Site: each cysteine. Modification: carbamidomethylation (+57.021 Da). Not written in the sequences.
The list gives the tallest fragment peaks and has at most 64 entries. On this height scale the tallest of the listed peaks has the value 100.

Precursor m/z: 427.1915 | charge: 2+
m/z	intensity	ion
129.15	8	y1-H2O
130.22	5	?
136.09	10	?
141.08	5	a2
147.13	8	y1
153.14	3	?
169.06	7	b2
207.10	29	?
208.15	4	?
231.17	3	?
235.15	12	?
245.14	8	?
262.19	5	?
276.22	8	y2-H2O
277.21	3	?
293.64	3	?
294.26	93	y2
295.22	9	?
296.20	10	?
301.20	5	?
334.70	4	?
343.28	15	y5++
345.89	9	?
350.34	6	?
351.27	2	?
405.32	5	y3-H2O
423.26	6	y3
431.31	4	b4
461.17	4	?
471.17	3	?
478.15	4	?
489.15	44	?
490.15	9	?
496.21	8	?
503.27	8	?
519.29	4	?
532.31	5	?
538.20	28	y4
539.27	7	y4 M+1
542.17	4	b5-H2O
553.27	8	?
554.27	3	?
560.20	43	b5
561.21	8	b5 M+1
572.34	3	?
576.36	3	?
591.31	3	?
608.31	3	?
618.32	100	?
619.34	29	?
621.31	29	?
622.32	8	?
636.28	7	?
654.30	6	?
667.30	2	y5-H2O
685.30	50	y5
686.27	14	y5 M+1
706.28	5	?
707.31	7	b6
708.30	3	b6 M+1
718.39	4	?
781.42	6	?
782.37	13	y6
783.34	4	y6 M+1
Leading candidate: APM(ox)DEFK
Match confidence: 99%
Elemental formula: C37H56N8O13S; Calculated mass: 852.3688 Da; Error: -0.4 ppm; Matched intensity: 44%; Bond coverage: 6 of 6; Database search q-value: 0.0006; Neutral mass: 852.368 Da; Order taken from the database: none

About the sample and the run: Sample conditions: organism: Bdellovibrio bacteriovorus; material: cells; extract: sucrose gradient top fraction (soluble cytosolic proteins); method: LTQ Orbitrap Velos, CID, 120 min stepped gradient. enzyme=trypsin. Ion dissociation was performed by CID. Fragments were measured at unit resolution, so match them within 0.5 m/z.